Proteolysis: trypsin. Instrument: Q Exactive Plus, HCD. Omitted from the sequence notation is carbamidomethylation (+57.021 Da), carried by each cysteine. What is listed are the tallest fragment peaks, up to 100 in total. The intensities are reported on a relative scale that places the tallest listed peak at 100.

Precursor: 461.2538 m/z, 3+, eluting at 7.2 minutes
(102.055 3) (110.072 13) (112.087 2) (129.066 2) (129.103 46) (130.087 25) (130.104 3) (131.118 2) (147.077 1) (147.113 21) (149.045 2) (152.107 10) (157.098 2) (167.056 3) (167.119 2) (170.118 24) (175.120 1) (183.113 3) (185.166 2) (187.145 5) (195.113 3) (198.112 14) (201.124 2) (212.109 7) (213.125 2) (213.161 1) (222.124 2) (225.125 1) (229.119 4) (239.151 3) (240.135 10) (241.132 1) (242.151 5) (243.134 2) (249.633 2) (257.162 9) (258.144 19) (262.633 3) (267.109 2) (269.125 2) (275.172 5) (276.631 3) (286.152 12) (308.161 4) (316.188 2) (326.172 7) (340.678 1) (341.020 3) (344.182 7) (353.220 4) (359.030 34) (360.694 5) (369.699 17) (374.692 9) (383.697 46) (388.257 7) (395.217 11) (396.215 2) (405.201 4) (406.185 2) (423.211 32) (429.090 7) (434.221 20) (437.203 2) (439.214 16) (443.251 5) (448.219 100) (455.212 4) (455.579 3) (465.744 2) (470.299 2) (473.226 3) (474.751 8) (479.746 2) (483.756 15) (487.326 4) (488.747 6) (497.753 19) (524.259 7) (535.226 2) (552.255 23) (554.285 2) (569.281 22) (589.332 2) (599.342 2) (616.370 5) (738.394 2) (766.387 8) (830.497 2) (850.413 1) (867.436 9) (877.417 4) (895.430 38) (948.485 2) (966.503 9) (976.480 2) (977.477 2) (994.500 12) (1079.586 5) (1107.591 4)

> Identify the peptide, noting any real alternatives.
- REHEK[hydroxyisobutyryl]EVLQK - 90%

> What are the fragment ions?
y1 at 147.113, y2 at 275.172, y3 at 388.257, y4 at 487.326, y5 at 616.370, y6 at 830.497, b2 at 286.152, b3 at 423.211, b3 2+ at 212.109, b4 at 552.255, b4 2+ at 276.631, b5 at 766.387, b5 2+ at 383.697, b6 at 895.430, b6 2+ at 448.219, b7 at 994.500, b7 2+ at 497.753, b8 at 1107.591, y1-H2O at 129.103, y1-NH3 at 130.087, y2-H2O at 257.162, y2-NH3 at 258.144, y4-NH3 at 470.299, y5-NH3 at 599.342, y8-NH3 at 1079.586, b2-NH3 at 269.125, b3-H2O at 405.201, b3-NH3 at 406.185, b4-NH3 at 535.226, b5-H2O 2+ at 374.692, b6-H2O at 877.417, b6-H2O 2+ at 439.214, b7-H2O at 976.480, b7-NH3 at 977.477, b7-H2O 2+ at 488.747, a3 at 395.217, a4 at 524.259, a5 at 738.394, a6 at 867.436, a7 at 966.503, precursor-NH3 3+ at 455.579, VL-CO internal at 185.166, EV-CO internal at 201.124, VL internal at 213.161, EV internal at 229.119, LQ internal at 242.151, EH internal at 267.109, EK[hydroxyisobutyryl]-CO internal at 316.188, EK[hydroxyisobutyryl]-H2O internal at 326.172, EK[hydroxyisobutyryl] internal at 344.182, K[hydroxyisobutyryl]EV internal at 443.251, EK[hydroxyisobutyryl]E-H2O internal at 455.212, EK[hydroxyisobutyryl]E internal at 473.226, imm(E) at 102.055, imm(H) at 110.072, imm(R-NH3) at 112.087, y1-H2O M+1 at 130.104

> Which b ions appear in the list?
b2, b3, b4, b5, b6, b7 and b8.

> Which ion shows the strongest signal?
The ion b6 2+ gives the peak at m/z 448.219; it corresponds to the first 6 residues (REHEKE), charge 2+.

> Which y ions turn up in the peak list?
y1, y2, y3, y4, y5 and y6.